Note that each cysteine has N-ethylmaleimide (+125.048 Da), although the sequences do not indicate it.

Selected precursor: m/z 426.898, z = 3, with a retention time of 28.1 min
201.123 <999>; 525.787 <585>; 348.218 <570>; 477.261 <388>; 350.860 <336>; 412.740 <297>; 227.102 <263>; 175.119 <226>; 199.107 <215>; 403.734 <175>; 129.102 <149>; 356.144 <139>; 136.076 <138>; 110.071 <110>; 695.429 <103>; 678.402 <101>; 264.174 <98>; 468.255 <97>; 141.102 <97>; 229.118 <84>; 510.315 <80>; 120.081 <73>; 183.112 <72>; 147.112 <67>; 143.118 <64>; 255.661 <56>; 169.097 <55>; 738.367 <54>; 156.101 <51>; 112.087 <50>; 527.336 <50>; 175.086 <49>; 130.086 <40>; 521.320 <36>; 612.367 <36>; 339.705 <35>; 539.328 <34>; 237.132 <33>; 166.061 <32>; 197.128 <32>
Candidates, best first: {"DLPEEPAPVRR": "99%"}
PTMs: none
Elemental formula: C55H91N17O18
Calculated mass: 1277.6728 Da
Protein match: Leucine-rich PPR motif-containing protein, mitochondrial (Lrpprc, Q5SGE0)
Precursor neutral mass: 1277.672 Da
Stretches of unproven order: D1-L2, P6-A7, P8-R10
Peak identities: immonium R-NH3 (112.087), int. PA-CO (141.102), int. PA (169.097), y1 (175.119), int. PV (197.128), int. PE-CO (199.107), a2 (201.123), int. PE (227.102), b2 (229.118), y4-NH3 2+ (255.661), y4 2+ (264.174), y6-NH3 2+ (339.705), y6 2+ (348.218), y9 3+ (350.860), int. PEE (356.144), y7-H2O 2+ (403.734), y7 2+ (412.740), y8-H2O 2+ (468.255), y8 2+ (477.261), y4-NH3 (510.315), int. PAPVR (521.320), y9 2+ (525.787), y4 (527.336), y6-NH3 (678.402), y6 (695.429)

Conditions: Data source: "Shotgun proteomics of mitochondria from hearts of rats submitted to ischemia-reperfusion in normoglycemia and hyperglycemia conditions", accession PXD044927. The sample derives from Rattus norvegicus. Sample conditions: material: cardiac mitochondria; treatment: ex vivo ischemia-reperfusion; medium: hyperglycemic Krebs-Henseleit buffer. The protein sample was treated with trypsin for digestion. For these measurements the instrument was Q Exactive HF.